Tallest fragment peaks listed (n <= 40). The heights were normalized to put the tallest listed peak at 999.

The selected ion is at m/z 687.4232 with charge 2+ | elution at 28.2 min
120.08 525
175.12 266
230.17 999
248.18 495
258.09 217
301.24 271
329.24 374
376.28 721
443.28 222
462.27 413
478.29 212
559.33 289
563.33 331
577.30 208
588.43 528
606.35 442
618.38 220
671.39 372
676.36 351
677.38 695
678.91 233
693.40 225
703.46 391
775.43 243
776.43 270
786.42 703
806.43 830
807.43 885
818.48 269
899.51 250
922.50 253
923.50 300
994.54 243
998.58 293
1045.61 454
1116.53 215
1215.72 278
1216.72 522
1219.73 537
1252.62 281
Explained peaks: 376.28 = y1, 588.43 = y3, 703.46 = y4, 818.48 = y5, 1045.61 = y7, 329.24 = b1, 443.28 = b2, 671.39 = b4, 786.42 = b5, 899.51 = b6, 998.58 = b7, 301.24 = a1, 678.91 = precursor-NH3(2+), 230.17 = tag ion
Best hit: (tmt)-VNIDDLVK(tmt) (99%)
Mods: a TMT 6/10/11-plex tag on the N-terminus and a TMT 6/10/11-plex tag on K8; Formula: C56[13C]8H110N12[15N]2O18; Backbone bonds with an ion: 7 of 7; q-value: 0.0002; Protein's organism: Homo sapiens
Probable second peptide in the scan: (tmt)-TFQAEPC(cam)AFVVDTSVR/3 at m/z 686.02, with 175.12 = y1, 462.27 = y4, 478.29 = b2, 577.30 = y5, 606.35 = b3, 676.36 = y6, 775.43 = y7, 806.43 = b5, 922.50 = y8

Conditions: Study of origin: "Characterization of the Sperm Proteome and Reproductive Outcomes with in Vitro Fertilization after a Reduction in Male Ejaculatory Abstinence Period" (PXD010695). The biological source of the sample is Homo sapiens. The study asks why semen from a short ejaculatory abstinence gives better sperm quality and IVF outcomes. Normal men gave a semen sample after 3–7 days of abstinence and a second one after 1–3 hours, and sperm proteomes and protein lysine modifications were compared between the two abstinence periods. The sample: material: sperm from semen; clinical group: normal. Proteolytic enzyme: trypsin. Setup: Orbitrap Fusion, HCD.